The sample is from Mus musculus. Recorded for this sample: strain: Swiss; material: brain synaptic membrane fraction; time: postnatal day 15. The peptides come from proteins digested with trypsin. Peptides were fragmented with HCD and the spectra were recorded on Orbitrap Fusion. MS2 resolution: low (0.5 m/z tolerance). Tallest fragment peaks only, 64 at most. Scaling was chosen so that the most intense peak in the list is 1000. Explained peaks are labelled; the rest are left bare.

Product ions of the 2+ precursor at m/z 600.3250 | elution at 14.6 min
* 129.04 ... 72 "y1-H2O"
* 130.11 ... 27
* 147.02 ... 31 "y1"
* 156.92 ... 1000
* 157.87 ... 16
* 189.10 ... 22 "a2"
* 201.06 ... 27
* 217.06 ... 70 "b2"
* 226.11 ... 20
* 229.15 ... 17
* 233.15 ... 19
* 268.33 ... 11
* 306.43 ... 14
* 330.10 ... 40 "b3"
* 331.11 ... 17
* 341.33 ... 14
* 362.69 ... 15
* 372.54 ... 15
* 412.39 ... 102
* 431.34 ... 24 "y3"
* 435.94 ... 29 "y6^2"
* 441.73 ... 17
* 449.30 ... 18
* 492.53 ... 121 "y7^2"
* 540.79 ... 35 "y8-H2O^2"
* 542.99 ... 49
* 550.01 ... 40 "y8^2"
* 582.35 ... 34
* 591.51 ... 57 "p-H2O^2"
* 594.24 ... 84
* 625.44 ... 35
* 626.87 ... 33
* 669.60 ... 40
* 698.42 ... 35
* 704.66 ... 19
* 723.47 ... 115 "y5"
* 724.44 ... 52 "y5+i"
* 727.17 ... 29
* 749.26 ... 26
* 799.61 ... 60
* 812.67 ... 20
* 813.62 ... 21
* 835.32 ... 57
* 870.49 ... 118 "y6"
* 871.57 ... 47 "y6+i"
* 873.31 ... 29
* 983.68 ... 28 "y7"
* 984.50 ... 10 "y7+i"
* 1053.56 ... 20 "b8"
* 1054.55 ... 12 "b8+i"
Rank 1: TDLFYERKK, probability 99%
Molecular formula: C55H86N14O16 | Precursor error: +0.7 ppm | Matched intensity: 33% | Backbone bonds with an ion: 6 of 8 | Organism: Mus musculus | Observed mass: 1198.635 Da